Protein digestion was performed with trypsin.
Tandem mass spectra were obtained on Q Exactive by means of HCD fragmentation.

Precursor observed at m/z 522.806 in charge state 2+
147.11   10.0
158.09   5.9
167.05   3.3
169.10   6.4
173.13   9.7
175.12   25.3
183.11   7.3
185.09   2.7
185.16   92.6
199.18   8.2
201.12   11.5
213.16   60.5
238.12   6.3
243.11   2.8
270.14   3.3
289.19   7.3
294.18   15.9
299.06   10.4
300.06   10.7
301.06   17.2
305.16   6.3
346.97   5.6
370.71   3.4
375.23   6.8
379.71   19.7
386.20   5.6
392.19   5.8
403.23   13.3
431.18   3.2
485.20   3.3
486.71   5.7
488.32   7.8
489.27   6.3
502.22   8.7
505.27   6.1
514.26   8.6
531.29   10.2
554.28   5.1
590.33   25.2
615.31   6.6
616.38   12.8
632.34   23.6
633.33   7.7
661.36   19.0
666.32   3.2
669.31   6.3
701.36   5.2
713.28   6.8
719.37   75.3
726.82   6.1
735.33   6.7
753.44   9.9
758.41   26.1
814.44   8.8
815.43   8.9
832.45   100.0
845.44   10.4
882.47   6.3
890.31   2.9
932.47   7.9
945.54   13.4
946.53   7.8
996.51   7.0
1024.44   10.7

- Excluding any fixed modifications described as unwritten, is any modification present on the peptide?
  No, nothing to report.

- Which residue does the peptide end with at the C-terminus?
  Lysine, K.

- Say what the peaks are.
  147.11: y1 +K, 289.19: y3 +AA, 403.23: y4 +N, 531.29: y5 +Q, 632.34: y6 +T, 719.37: y7 +S, 832.45: y8 +L, 945.54: y9 +L, 213.16: b2 +VL, 201.12: y2-NH3, 386.20: y4-NH3, 514.26: y5-NH3, 615.31: y6-NH3, 701.36: y7-H2O, 814.44: y8-H2O, 815.43: y8-NH3, 185.16: a2, 243.11: int(QN), 431.18: int(STQN)

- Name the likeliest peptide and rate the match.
  1) VLLSTQNAAK (confidence 99%)
Looks chimeric with: VDNDENEHQLSLR (3+, m/z 523.58): 175.12: y1, 375.23: y3, 488.32: y4, 616.38: y5, 753.44: y6